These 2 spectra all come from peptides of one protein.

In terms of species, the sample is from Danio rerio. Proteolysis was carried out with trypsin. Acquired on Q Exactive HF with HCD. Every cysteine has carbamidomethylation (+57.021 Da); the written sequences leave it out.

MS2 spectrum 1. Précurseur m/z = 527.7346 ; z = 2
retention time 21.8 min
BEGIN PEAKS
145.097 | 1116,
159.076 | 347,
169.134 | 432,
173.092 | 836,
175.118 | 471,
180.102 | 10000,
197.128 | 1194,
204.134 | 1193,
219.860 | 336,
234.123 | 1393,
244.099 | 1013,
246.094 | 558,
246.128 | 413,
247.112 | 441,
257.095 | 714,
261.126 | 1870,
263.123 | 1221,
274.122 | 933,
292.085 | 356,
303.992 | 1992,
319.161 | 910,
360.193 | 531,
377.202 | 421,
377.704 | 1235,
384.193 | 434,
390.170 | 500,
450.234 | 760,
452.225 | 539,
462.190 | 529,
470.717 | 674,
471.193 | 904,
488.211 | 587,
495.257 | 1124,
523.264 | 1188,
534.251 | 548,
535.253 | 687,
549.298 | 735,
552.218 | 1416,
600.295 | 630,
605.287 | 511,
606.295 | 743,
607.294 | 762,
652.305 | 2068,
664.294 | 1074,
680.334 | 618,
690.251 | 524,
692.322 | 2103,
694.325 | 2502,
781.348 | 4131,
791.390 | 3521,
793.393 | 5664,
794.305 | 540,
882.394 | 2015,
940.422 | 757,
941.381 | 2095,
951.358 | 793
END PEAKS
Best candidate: ICEEAYNR
Posterior probability: 99%
Identified fragments: 175.118 y1, 246.128 a2, 274.122 b2, 452.225 y3, 462.190 y7-H2O^2+, 471.193 y7^2+, 523.264 y4, 652.305 y5, 781.348 y6, 941.381 y7

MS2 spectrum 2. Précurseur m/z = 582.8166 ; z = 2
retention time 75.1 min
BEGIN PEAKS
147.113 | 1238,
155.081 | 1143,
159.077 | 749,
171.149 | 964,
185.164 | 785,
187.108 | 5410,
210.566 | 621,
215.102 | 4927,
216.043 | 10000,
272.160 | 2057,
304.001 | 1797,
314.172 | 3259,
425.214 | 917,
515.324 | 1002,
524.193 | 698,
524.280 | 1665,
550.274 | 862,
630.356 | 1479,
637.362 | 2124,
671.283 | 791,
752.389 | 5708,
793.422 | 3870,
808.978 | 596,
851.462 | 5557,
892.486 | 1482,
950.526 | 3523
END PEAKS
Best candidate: DVVVDLVSYR
Posterior probability: 99%
Identified fragments: 187.108 a2, 215.102 b2, 314.172 b3, 425.214 y3, 524.280 y4, 637.362 y5, 752.389 y6, 851.462 y7, 950.526 y8

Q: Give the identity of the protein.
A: 2-oxoglutarate dehydrogenase complex component E1 isoform X1 (ogdhb, A0AC58GNM5).

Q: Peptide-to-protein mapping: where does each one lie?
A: DVVVDLVSYR (501-510), ICEEAYNR (566-573).

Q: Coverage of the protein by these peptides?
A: They cover 2% of the protein, 18 of its 1023 residues.